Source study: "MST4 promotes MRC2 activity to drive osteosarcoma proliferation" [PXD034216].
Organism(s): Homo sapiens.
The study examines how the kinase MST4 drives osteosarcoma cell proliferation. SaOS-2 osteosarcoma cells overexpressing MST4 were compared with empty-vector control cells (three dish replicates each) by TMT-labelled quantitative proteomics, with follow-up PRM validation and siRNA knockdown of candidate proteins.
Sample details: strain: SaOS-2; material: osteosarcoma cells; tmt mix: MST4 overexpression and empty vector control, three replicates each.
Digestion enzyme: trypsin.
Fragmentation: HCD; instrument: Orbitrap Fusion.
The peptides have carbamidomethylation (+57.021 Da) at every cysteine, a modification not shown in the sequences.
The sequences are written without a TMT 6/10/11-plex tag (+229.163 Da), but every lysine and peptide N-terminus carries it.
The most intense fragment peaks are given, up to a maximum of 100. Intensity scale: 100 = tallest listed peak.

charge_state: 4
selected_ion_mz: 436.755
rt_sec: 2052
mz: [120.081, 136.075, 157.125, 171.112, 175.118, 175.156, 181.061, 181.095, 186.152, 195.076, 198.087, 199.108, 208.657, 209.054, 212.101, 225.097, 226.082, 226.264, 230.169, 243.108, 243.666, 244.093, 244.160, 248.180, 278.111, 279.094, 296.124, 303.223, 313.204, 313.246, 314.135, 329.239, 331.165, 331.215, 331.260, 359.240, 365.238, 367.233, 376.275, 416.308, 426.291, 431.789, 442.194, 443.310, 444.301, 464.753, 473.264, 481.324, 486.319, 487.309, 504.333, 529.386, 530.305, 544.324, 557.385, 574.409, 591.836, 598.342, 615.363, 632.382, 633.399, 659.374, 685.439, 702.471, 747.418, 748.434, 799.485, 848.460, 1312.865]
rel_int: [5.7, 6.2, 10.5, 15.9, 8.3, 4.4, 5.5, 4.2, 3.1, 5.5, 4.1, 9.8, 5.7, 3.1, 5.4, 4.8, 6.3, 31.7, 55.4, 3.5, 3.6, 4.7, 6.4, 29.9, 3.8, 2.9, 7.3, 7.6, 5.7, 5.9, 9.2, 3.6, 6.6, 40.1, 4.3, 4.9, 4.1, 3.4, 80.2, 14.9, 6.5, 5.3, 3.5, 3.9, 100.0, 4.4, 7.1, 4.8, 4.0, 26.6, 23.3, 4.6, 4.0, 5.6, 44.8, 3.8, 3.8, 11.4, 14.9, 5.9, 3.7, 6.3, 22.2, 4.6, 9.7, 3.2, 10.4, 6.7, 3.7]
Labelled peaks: 376.275 [y(1) +K]; 504.333 [y(2) +Q]; 632.382 [y(3) +Q]; 747.418 [y(4) +D]; 848.460 [y(5) +T]; 473.264 [y(6)++ +P]; 331.215 [b(1) +T]; 444.301 [b(2) +I]; 557.385 [b(3) +I]; 685.439 [b(4) +Q]; 799.485 [b(5) +N]; 486.319 [y(2)-H2O]; 487.309 [y(2)-NH3]; 244.160 [y(2)-NH3++]; 615.363 [y(3)-NH3]; 464.753 [y(6)-NH3++]; 426.291 [b(2)-H2O]; 303.223 [a(1)]; 416.308 [a(2)]; 529.386 [a(3)]; 171.112 [int(PT-CO)]; 181.095 [int(PT-H2O)]; 199.108 [int(PT)]; 212.101 [int(NP)]; 243.108 [int(QN)]; 244.093 [int(DQ)]; 296.124 [int(PTD-H2O)]; 314.135 [int(PTD)]; 442.194 [int(PTDQ)]; 230.169 [cleaved tag]
Ranked matches:
  TIIQNPTDQQK	99%
Molecular formula: C70[13C]8H132N18[15N]2O24; Calculated monoisotopic mass: 1742.9932 Da; Intensity explained: 69%; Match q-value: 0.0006; Protein: Proliferation-associated protein 2G4 (PA2G4, Q9UQ80); Protein positions: 200-210; Neutral mass: 1742.991 Da; Residues whose order the peaks leave open: none